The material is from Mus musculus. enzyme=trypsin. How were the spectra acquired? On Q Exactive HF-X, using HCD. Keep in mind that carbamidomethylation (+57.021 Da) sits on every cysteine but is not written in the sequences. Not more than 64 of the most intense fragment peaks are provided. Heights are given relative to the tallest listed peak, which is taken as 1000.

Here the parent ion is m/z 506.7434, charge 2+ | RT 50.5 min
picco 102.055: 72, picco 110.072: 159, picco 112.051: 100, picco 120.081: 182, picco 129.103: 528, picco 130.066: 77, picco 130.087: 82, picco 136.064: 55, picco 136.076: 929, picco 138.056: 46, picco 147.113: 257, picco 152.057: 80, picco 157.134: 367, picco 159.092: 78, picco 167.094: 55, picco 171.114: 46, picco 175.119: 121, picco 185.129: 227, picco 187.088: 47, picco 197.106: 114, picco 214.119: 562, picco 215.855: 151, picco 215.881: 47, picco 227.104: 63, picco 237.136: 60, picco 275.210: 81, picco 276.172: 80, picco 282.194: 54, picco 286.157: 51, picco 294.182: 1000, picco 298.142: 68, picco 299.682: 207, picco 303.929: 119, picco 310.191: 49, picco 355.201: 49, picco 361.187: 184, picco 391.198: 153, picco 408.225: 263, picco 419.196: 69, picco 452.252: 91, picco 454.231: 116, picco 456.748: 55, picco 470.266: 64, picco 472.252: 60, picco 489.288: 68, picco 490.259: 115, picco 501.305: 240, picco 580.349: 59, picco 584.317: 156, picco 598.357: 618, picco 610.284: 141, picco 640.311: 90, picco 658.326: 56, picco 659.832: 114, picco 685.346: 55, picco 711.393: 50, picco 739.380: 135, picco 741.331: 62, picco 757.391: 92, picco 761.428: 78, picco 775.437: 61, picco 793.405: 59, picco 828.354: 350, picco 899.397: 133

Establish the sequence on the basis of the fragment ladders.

Charge 2+ and m/z 506.7434 put the neutral mass of the precursor at 1011.472 Da.

The y-ion series, read from the C-terminus, with a start of 19.018 (water plus a proton):
y1 147.113: +128.095 = K
y2 294.182: +147.069 = F
y(n) 610.284: +316.102 = a gap, not read here
y(n) 741.331: +131.047 = M
y(n) 828.354: +87.023 = S
y(n) 899.397: +71.043 = A
Beyond the last y ion, up to the whole peptide (MH+): 113.08 = L/I

Reading, N- to C-terminus: LASM{316.102}FK (unresolved stretches are given as masses). L = Leu or Ile.

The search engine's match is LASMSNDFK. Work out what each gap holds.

SND weighs 316.102, for the gap of 316.102.
The whole peptide comes to 1011.470 Da, against 1011.472 measured.

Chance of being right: 99%
Peak assignments:
y_1	147.11
y_2	294.18
y_5	610.28
y_6	741.33
y_7	828.35
y_8	899.40
b_2	185.13
y_1-H2O	129.10
y_1-NH3	130.09
y_2-H2O	276.17
y_3-H2O	391.20
a_2	157.13
immonium F	120.08